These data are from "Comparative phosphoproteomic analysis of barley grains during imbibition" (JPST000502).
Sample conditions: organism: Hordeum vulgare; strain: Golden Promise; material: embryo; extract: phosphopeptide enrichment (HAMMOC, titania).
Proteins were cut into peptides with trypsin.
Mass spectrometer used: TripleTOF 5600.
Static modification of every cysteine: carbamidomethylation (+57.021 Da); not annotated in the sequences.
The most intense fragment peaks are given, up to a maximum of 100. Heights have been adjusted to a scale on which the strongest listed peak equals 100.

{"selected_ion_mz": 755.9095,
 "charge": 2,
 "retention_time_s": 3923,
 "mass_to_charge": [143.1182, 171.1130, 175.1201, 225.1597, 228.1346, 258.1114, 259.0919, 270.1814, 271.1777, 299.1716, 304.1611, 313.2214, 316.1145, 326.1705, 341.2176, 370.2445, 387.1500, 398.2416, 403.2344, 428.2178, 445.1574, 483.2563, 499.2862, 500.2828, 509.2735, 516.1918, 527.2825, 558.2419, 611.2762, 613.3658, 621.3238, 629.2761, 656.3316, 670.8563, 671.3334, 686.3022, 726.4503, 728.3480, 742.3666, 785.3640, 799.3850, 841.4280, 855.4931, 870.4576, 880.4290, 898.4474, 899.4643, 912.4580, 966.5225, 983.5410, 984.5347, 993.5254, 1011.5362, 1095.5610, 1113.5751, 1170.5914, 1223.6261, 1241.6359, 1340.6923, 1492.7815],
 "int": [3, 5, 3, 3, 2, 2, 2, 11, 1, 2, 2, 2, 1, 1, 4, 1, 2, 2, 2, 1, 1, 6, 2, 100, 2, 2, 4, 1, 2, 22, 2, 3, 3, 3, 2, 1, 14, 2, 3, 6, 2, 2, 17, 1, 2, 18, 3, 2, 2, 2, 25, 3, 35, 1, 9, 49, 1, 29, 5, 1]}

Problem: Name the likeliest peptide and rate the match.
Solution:
  GIVAGEEELIPVER (firm, 99%)

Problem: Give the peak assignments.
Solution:
175.12  y1 +R
304.16  y2 +E
403.23  y3 +V
500.28  y4 +P
613.37  y5 +I
726.45  y6 +L
855.49  y7 +E
984.53  y8 +E
1113.58  y9 +E
1170.59  y10 +G
1241.64  y11 +A
621.32  y11²⁺
1340.69  y12 +V
670.86  y12²⁺
171.11  b2 +GI
270.18  b3 +V
341.22  b4 +A
398.24  b5 +G
527.28  b6 +E
656.33  b7 +E
785.36  b8 +E
898.45  b9 +L
1011.54  b10 +I
483.26  y4-NH3
966.52  y8-H2O
1095.56  y9-H2O
1223.63  y11-H2O
509.27  b6-H2O
993.53  b10-H2O
143.12  a2
313.22  a4
370.24  a5
499.29  a6
870.46  a9
983.54  a10
228.13  internal VAG
259.09  internal EE
316.11  internal GEE
326.17  internal PVE
387.15  internal AGEE
445.16  internal GEEE

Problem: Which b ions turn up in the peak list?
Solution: b2, b3, b4, b5, b6, b7, b8, b9 and b10.